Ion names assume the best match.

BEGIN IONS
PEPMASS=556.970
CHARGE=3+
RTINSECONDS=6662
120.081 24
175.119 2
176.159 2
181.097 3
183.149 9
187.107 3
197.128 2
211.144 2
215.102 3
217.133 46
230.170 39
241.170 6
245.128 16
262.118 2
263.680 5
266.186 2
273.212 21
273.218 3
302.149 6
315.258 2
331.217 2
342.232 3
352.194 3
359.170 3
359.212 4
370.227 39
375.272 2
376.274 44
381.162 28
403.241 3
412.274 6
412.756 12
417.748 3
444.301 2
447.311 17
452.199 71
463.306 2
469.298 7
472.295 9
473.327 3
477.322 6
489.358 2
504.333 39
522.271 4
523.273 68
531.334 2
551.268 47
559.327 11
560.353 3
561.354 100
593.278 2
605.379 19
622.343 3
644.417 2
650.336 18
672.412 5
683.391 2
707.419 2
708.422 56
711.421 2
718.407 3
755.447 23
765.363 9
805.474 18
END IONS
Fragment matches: y1 at 376.274, y2 at 447.311, y3 at 504.333, y4 at 561.354, y5 at 708.422, y6 at 805.474, y6^2 at 403.241, b1 at 381.162, b2 at 452.199, b3 at 551.268, b4 at 650.336, b5 at 765.363, a3 at 523.273, a4 at 622.343, internal-VD-28 at 187.107, internal-VP at 197.128, internal-VD at 215.102, internal-PF-28 at 217.133, internal-PF at 245.128, internal-FGG at 262.118, internal-PFG at 302.149, internal-PFGG at 359.170, Imm-F at 120.081, intact tag at 230.170
Best candidate: [+229.1629]-C[+47.9847]AVVDVPFGGAK[+229.1629] [fairly high]
Formula: C68[13C]8H123N15[15N]2O22S | Explained intensity: 73% | Bonds covered: 11 of 11 | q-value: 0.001 | Order not fixed by the main ion series: none

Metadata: Species sampled: Homo sapiens. The sample: material: cells; medium: IMDM with GlutaMAX and 10% fetal bovine serum; extract: pSer/pThr phosphopeptides (Ti4+-IMAC). Protein digestion was performed with trypsin. MS/MS on Q Exactive Plus, fragmentation by HCD.